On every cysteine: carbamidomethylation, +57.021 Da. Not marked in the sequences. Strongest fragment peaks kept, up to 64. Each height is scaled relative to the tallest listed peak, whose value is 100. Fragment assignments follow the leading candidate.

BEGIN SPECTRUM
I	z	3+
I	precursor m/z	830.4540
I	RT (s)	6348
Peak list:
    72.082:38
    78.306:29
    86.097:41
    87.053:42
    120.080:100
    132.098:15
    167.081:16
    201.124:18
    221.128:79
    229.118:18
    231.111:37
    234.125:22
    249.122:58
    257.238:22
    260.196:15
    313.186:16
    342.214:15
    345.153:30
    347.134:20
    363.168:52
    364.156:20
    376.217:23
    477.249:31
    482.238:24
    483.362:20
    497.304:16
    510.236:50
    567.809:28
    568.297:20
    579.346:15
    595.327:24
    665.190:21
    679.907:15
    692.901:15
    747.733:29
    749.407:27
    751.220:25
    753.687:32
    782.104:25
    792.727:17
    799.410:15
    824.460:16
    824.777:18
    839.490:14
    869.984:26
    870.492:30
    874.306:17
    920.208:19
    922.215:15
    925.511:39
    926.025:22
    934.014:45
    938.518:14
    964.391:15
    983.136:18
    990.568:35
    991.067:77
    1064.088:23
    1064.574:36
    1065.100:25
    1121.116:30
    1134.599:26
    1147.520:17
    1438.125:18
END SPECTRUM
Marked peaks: imm. F (120.08) | a2 (221.13) | y18 2+ iso1 (991.07) | b2 (249.12) | b3 (363.17) | b4 (510.24) | y17 2+ (934.01) | imm. L/I (86.10) | y17-NH3 2+ (925.51) | imm. V (72.08) | b2-H2O (231.11) | y18 2+ (990.57) | y16 2+ iso1 (870.49) | b3-H2O (345.15) | y20 2+ (1121.12) | y10 2+ (567.81) | y13 2+ (749.41) | y10 (1134.60) | y16 2+ (869.98) | a4 (482.24) | y19 2+ (1064.09) | internal VT (201.12) | precursor-NH3 3+ (824.78) | internal LD (229.12) | precursor-H2O 3+ (824.46) | internal IQA (313.19) | y2 (260.20)
First choice: FTNFIQAAVLLHPSFVTLDDIK (0.90)
Modifications: none | Formula: C118H181N27O32 | Intensity explained: 56% | Backbone bonds with an ion: 8 of 21 | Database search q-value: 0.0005 | Observed mass: 2488.340 Da | Order not shown by the fragments: F1-T2, A7-V9, L10-H12, P13-D20, I21-K22

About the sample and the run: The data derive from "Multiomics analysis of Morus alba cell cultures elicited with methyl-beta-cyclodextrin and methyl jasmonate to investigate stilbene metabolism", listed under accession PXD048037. The sample comes from Morus alba. Sample details: material: suspension culture cells; extract: total protein, phenol extraction, tryptic digest. The enzyme used for digestion was trypsin. Peptides were fragmented with CID and the spectra were recorded on 6550 iFunnel Q-TOF LC/MS.